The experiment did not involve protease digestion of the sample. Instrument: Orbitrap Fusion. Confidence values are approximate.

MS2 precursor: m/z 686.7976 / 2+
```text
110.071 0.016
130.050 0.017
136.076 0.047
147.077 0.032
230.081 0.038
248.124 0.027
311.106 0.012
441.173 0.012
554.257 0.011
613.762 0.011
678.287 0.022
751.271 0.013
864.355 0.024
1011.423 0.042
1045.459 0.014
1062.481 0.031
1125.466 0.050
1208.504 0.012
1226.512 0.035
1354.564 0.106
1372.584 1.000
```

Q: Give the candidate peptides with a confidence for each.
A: YM(+15.99)DTSHLFNTQ
Chance of being right: 0.99

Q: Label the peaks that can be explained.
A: 147.077 y1 +Q; 248.124 y2 +T; 1062.481 y9; 311.106 b2 +YM(+15.99); 751.271 b6; 864.355 b7 +L; 1011.423 b8 +F; 1125.466 b9 +N; 1226.512 b10 +T; 613.762 b10++; 130.050 y1-NH3; 1045.459 y9-NH3; 1208.504 b10-H2O; 678.287 prec-NH3++; 1372.584 prec; 441.173 DTSH internal; 110.071 imm H; 136.076 imm Y

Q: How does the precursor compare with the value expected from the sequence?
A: Calculated m/z 686.7955 implies an error of +3.0 ppm.

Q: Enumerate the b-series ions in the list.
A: b2, b6, b7, b8, b9 and b10.